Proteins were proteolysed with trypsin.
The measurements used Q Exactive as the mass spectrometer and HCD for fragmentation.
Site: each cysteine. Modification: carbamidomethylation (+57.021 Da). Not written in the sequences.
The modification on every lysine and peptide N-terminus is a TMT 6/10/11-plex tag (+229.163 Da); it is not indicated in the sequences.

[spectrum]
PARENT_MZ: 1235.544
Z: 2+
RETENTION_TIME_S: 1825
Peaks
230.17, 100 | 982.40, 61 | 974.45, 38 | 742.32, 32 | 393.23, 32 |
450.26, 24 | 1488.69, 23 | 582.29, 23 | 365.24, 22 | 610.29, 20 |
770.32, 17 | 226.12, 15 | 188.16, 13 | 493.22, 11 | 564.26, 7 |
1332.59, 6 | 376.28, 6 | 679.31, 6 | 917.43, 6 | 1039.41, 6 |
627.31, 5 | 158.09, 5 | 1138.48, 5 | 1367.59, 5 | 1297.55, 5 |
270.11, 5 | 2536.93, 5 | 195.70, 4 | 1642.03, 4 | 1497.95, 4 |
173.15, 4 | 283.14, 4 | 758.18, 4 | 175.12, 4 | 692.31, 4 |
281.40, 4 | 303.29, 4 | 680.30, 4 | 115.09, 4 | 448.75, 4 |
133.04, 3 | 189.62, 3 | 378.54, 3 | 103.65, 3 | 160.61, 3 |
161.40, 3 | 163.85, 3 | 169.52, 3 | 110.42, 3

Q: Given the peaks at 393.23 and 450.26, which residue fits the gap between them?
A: Between the peaks lies a gap of 57.03, matching glycine (G), for which the residue mass is 57.02.

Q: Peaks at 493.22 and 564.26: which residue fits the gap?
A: The residue mass of alanine (A) is 71.04, which matches the gap of 71.04.

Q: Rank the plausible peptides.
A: YGCCPDGVSAAEGPQQAGCTR
Confidence in the match: high
Could also be: nothing close

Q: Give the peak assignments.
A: 175.12 = y1 | 493.22 = y4 | 564.26 = y5 | 692.31 = y6 | 917.43 = y8 | 974.45 = y9 | 1332.59 = y13 | 1488.69 = y15 | 393.23 = b1 | 450.26 = b2 | 610.29 = b3 | 770.32 = b4 | 982.40 = b6 | 1039.41 = b7 | 1138.48 = b8 | 1367.59 = b11 | 158.09 = y1-NH3 | 365.24 = a1 | 582.29 = a3 | 742.32 = a4 | 226.12 = int(PQ) | 270.11 = int(PDG) | 283.14 = int(GPQ) | 133.04 = immonium C(cam) | 230.17 = tag ion

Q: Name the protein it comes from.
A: Papilin (Papln, Q9EPX2), residues 659 to 679.

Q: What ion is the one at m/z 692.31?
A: m/z 692.31 is y6: the last 6 residues (QAGCTR), charge 1+.

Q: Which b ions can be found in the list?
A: b1, b2, b3, b4, b6, b7, b8 and b11.

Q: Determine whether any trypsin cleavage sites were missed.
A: There are none.